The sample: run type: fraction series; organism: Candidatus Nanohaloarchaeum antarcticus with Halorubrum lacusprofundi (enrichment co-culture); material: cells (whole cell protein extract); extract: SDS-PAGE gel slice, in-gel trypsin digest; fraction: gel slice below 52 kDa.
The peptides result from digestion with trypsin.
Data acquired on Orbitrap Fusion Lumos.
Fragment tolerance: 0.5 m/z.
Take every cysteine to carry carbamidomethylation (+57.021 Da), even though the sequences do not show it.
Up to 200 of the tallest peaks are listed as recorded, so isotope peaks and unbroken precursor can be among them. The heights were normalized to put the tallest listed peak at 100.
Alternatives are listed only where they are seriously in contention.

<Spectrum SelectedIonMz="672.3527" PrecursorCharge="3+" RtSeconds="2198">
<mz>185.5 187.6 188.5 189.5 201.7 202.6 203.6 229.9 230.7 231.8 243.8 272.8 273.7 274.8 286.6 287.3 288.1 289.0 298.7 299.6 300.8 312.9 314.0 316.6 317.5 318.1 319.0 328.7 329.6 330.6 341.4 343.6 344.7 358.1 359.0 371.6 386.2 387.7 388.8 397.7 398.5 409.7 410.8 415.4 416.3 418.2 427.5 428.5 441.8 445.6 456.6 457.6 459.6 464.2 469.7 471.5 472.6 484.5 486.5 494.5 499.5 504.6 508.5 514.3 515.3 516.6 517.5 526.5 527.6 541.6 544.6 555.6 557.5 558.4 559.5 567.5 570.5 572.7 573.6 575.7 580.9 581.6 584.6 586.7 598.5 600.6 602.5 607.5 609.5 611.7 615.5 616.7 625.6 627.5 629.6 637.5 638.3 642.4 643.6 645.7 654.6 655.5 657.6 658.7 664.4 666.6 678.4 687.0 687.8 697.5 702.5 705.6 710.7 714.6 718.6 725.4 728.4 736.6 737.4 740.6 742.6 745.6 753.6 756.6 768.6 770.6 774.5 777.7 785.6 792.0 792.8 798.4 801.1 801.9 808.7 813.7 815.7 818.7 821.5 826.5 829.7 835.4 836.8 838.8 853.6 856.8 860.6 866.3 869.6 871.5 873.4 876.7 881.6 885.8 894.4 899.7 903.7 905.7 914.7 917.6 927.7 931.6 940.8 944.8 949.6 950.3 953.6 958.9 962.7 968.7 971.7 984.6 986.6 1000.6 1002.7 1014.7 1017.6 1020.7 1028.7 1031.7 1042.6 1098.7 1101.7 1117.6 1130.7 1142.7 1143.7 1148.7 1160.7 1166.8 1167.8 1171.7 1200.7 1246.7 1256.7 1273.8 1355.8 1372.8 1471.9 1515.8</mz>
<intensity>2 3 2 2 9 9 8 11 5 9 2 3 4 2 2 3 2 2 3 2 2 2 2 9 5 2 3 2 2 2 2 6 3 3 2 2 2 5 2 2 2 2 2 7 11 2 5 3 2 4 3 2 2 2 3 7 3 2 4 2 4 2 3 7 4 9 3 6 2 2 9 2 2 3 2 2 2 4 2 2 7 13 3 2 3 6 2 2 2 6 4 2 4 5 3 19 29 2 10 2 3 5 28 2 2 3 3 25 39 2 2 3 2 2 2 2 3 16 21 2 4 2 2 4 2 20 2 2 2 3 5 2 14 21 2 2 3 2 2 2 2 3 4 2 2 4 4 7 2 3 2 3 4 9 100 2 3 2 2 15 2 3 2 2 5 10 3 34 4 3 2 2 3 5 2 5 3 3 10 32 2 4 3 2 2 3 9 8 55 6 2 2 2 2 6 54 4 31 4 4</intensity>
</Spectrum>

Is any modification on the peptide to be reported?
Negative.

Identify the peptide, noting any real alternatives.
VEGEEVVIENFLGEKAPR
Confidence: firm, 99%

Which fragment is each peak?
894.4 is y_16++; 1160.7 is y_10; 1273.8 is y_11; 958.9 is y_17++; 1031.7 is y_9; 1372.8 is y_12; 657.6 is y_6; 687.0 is y_12++; 770.6 is y_7; 637.5 is y_11++; 736.6 is y_13++; 917.6 is y_8; 801.1 is y_14++; 516.6 is y_9++; 1143.7 is y_10-NH3; 1471.9 is y_13; 1098.7 is b_10; 658.7 is y_6 13C; 984.6 is b_9

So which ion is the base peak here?
What appears at m/z 894.4 is y_16++, namely the last 16 residues (GEEVVIENFLGEKAPR), charge 2+.

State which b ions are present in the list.
b9 and b10.

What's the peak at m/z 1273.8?
m/z 1273.8 is due to y_11, that is, the last 11 residues (IENFLGEKAPR), charge 1+.